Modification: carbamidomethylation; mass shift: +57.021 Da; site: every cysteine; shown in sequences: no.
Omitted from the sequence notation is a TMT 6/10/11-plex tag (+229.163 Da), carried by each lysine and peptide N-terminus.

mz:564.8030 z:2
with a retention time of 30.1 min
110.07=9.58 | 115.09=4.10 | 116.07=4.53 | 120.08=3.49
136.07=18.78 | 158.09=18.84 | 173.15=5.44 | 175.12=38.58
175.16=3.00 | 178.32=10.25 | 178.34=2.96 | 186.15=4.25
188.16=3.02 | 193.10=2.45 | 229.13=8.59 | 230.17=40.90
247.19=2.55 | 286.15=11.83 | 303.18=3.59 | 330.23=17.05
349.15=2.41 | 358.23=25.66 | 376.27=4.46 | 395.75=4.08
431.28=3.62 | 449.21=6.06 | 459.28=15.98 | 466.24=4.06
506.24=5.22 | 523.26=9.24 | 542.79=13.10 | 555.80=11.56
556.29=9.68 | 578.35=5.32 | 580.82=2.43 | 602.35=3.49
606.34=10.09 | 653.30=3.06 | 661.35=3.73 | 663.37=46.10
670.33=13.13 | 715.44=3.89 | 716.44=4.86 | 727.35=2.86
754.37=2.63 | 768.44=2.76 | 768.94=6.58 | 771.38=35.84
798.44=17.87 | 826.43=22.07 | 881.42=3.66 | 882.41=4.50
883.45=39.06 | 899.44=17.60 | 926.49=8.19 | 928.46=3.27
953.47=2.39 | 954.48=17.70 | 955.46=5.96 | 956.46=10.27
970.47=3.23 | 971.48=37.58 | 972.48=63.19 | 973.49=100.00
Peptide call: QTFGYGAR, 99%
PTMs: only the fixed ones; Molecular formula: C48[13C]4H78N13[15N]O14; Measured neutral mass: 1127.591 Da; Stretches of unproven order: none
Identified fragments: y1 +R at 175.12, y3 +GA at 303.18, y4 +Y at 466.24, y5 +G at 523.26, y6 +F at 670.33, y7 +T at 771.38, b1 +Q at 358.23, b2 +T at 459.28, b3 +F at 606.34, b4 +G at 663.37, b5 +Y at 826.43, b6 +G at 883.45, b7 +A at 954.48, y1-NH3 at 158.09, y2-NH3 at 229.13, y3-NH3 at 286.15, y4-NH3 at 449.21, y5-NH3 at 506.24, y6-NH3 at 653.30, a1 at 330.23, a2 at 431.28, a3 at 578.35, a5 at 798.44, a7 at 926.49, precursor-H2O^2 at 555.80, precursor-NH3^2 at 556.29, internal GYGA at 349.15, imm F at 120.08, imm Y at 136.07, whole tag at 230.17

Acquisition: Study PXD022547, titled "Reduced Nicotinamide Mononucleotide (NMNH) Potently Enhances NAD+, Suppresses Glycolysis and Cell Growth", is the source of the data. The sample is from Homo sapiens. The sample was digested using trypsin. Instrument used: Orbitrap Fusion Lumos. Fragmentation used: HCD.